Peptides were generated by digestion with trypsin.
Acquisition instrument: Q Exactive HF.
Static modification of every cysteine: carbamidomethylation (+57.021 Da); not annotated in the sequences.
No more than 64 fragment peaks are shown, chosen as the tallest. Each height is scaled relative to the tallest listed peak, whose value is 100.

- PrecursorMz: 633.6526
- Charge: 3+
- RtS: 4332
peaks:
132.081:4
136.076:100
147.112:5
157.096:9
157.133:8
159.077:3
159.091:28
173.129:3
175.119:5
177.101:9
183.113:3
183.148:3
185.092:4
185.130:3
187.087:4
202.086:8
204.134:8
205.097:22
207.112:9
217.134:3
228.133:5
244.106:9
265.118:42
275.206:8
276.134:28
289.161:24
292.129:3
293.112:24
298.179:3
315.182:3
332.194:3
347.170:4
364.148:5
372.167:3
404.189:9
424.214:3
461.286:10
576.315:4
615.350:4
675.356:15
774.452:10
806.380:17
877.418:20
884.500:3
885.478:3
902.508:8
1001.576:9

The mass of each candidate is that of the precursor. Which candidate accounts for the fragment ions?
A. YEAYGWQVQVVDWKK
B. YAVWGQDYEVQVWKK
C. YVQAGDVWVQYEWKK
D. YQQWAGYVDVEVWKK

Final answer: A, YEAYGWQVQVVDWKK.

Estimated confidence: 0.99
Annotated peaks:
mz,ion
136.08,immonium Y
265.12,a2
159.09,immonium W
293.11,b2
461.29,y3
774.45,y6
1001.58,y8
244.11,internal GW
902.51,y7
275.21,y2
364.15,b3
228.13,internal QV
147.11,y1
576.32,y4
292.13,internal AYG
885.48,y7-NH3
884.50,y7-H2O
315.18,internal WK
372.17,internal GWQ